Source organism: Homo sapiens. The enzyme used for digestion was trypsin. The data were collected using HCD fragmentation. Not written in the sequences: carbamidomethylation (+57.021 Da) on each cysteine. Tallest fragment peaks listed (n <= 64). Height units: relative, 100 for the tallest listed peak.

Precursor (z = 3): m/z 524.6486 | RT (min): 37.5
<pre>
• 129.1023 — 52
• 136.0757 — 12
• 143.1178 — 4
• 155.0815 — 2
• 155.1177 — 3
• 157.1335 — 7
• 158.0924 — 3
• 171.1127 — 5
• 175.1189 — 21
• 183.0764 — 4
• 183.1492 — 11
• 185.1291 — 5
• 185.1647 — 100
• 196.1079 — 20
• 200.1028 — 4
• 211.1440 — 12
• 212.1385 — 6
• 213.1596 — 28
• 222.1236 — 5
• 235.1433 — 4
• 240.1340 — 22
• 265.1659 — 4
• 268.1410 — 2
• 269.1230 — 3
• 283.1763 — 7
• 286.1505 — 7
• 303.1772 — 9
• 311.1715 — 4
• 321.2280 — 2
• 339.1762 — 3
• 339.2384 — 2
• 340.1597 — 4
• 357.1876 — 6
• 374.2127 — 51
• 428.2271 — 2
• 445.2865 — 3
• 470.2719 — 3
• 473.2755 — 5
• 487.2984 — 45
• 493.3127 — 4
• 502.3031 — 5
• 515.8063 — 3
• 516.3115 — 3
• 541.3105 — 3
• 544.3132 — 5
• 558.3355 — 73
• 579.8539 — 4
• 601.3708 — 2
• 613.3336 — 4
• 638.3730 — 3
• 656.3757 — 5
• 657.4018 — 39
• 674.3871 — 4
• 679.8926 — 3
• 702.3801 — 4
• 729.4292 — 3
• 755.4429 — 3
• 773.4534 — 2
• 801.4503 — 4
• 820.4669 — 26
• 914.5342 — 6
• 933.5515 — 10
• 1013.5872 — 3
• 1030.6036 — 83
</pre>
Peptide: (carb)-IVGTKPLYVALAQR (confidence 98%)
Modifications: carbamylation on the N-terminus
Chemical formula: C72H122N20O19
Monoisotopic mass: 1570.9195 Da
Precursor mass error: +2.8 ppm
Intensity explained: 65%
Bond coverage: 10 of 13
Source protein: Polyadenylate-binding protein 1-like (PABPC1L, Q4VXU2)
Residues: 357-370
Species: Homo sapiens
Order not shown by the fragments: I1-T4
Labelled peaks:
y9	1030.6036
y5	558.3355
a1	129.1023
y3	374.2127
y4	487.2984
y6	657.4018
y7	820.4669
y1	175.1189
int(PL)	211.1440
Imm-Y	136.0757
int(PL-CO)	183.1492
y8	933.5515
y2	303.1772
y2-NH3	286.1505
int(AL-CO)	157.1335
y3-NH3	357.1876
int(PLYV)	473.2755
int(VA)	171.1127
int(KPLY)	502.3031
int(AL)	185.1291
int(PLYVA)	544.3132
int(AQ)	200.1028
int(VA-CO)	143.1178
y10 2+	579.8539
y5-NH3	541.3105
y1-NH3	158.0924
y9 2+ isotope	516.3115
y4-NH3	470.2719
y9 2+	515.8063
int(KPL)	339.2384